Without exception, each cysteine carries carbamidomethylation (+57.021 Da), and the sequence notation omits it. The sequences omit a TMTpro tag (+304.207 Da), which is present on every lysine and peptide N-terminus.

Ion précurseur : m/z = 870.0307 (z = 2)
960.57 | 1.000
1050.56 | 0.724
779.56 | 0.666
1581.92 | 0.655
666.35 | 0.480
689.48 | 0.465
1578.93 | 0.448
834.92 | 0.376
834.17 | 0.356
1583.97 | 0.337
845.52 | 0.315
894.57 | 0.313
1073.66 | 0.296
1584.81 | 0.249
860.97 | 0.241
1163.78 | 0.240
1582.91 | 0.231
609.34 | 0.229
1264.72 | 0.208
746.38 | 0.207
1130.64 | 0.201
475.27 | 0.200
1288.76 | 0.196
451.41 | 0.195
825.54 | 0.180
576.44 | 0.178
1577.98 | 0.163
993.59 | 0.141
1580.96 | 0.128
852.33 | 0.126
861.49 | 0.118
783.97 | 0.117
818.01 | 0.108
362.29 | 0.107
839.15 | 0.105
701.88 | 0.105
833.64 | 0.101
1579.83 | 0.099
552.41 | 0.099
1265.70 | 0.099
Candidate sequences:
1. GLTIGVDIGGTK	99%
Formula: C65[13C]14H137N15[15N]4O23
Theoretical neutral mass: 1738.0486 Da
Explained intensity: 63%
Backbone bonds with an ion: 11 of 11
Observed mass: 1738.047 Da
Peak annotations:
362.29	b_1
451.41	y_1
475.27	b_2
552.41	y_2
576.44	b_3
609.34	y_3
666.35	y_4
689.48	b_4
746.38	b_5
779.56	y_5
845.52	b_6
860.97	p-H2O^2
894.57	y_6
960.57	b_7
993.59	y_7
1050.56	y_8
1073.66	b_8
1130.64	b_9
1163.78	y_9
1264.72	y_10
1265.70	y_10+i
1288.76	b_11

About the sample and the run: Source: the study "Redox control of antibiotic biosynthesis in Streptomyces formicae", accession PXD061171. Taxonomy: Streptomyces formicae. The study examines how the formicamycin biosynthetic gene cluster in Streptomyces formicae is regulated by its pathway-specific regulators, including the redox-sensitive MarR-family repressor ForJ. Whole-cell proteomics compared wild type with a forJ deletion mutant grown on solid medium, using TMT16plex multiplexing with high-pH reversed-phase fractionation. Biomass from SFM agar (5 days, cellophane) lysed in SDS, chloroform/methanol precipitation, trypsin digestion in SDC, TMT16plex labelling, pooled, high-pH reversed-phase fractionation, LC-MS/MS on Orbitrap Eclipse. Recorded for this sample: material: whole-cell biomass; medium: SFM agar; time: 5 days growth. Digestion: trypsin. Spectra from Orbitrap Eclipse, fragmentation method CID. Fragment m/z values are accurate only to about 0.5.